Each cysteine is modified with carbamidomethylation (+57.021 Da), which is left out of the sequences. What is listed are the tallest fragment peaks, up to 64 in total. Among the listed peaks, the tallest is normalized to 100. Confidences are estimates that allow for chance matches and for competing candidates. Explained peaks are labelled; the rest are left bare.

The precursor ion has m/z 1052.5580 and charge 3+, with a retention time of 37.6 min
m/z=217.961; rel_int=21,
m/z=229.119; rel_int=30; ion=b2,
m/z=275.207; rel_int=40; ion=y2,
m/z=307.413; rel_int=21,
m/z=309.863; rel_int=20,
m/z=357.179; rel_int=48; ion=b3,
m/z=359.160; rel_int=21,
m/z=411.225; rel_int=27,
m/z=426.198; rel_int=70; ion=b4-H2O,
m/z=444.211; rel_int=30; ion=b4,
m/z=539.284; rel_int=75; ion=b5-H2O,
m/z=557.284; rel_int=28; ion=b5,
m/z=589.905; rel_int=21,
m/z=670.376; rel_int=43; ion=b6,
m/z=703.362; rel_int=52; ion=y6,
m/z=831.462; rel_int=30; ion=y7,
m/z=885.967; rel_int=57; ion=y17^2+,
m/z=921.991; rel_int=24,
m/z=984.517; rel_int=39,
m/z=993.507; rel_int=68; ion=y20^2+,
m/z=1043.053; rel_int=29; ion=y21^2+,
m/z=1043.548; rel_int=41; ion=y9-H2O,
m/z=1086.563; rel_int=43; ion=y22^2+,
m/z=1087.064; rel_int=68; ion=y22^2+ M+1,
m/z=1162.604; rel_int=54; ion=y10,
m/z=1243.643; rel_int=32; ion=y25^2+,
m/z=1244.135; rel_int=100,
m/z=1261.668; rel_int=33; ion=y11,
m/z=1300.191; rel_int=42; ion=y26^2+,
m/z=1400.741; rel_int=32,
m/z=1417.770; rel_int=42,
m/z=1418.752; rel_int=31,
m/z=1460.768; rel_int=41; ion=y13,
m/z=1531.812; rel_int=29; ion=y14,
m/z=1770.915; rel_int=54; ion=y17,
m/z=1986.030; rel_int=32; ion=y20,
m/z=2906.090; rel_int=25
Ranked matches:
- DIQSLLSNLSVGSAPAAAAQVTTEKPSEDKK (99%)
Modifications: none | Matched intensity: 72% | Cleavages seen: 16 of 30 | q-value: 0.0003

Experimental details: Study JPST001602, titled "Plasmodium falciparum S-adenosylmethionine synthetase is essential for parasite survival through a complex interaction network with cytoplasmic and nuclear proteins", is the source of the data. Experimental condition: organism: Plasmodium falciparum; strain: NF54; extract: streptavidin pull-down of biotinylated proteins; method: nanoLC-MS/MS Orbitrap Exploris 480 DDA positive mode. The digest was prepared with trypsin. Fragmentation technique: HCD.